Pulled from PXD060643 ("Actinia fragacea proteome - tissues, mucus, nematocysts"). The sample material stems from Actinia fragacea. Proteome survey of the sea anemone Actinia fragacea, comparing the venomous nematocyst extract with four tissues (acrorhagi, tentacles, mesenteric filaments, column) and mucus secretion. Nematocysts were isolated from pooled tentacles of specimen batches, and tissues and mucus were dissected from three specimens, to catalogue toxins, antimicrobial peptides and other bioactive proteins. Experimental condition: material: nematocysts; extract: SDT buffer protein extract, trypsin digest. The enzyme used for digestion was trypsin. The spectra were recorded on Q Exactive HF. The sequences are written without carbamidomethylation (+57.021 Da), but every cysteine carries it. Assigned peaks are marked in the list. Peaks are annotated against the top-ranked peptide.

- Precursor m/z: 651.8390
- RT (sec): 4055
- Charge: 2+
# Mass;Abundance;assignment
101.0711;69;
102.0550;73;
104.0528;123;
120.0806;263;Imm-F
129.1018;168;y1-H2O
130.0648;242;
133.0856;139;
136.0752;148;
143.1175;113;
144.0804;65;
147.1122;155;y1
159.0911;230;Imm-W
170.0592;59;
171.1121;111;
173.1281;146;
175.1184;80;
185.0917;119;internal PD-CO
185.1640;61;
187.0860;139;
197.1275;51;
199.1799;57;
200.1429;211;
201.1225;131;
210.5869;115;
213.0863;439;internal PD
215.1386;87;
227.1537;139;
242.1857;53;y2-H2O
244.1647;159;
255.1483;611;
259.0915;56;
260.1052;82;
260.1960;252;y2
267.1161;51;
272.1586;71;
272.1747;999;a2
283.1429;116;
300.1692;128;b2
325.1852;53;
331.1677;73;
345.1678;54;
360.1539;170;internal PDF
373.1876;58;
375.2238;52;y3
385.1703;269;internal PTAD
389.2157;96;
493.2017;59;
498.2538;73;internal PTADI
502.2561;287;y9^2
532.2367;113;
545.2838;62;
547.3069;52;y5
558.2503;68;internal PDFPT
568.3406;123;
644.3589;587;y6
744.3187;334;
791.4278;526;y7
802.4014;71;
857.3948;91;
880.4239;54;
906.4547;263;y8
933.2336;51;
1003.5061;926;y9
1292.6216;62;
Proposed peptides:
#1 WLPDFPTADIK 99%
Modifications: none
Elemental formula: C63H91N13O17
Precursor mass error: -1.6 ppm
Intensity explained: 56%
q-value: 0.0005
Observed mass: 1301.663 Da
Stretches of unproven order: W1-L2, T7-A8